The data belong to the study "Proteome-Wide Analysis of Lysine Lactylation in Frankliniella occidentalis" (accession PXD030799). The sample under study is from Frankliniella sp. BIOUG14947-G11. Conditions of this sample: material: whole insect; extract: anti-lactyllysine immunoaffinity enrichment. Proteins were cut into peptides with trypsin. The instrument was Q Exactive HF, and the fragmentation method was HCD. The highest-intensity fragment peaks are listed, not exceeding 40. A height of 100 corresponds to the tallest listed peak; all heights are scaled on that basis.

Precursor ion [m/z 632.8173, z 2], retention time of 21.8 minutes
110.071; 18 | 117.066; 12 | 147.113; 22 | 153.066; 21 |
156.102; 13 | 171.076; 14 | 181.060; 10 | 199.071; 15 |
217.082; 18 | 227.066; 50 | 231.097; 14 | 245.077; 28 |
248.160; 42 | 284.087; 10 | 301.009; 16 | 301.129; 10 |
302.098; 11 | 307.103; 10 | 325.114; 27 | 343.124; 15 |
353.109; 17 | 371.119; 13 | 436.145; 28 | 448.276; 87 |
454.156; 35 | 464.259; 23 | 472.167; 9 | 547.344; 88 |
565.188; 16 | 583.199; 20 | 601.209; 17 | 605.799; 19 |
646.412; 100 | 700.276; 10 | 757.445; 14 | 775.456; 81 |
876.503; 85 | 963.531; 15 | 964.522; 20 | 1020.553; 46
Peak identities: 646.41: y5, 547.34: y4, 448.28: y3, 876.50: y7, 775.46: y6, 227.07: b2-H2O, 1020.55: y9, 248.16: y2, 245.08: b2, 147.11: y1, 217.08: a2, 601.21: b6-H2O, 963.53: y8, 231.10: int(TE), 757.45: y6-H2O, 371.12: b4-H2O, 302.10: b3, 700.28: b7-H2O, 284.09: b3-H2O, 472.17: b5-H2O
Possible sequences: {"EDGSTEVVK[+72.0211]TK": "strong"}
Formula: C52H89N13O23 | Monoisotopic mass: 1263.6194 Da | Protein: Dihydrolipoyl dehydrogenase (LOC113213499, A0A9C6WWR8) | Location: 166-176 | Observed mass: 1263.620 Da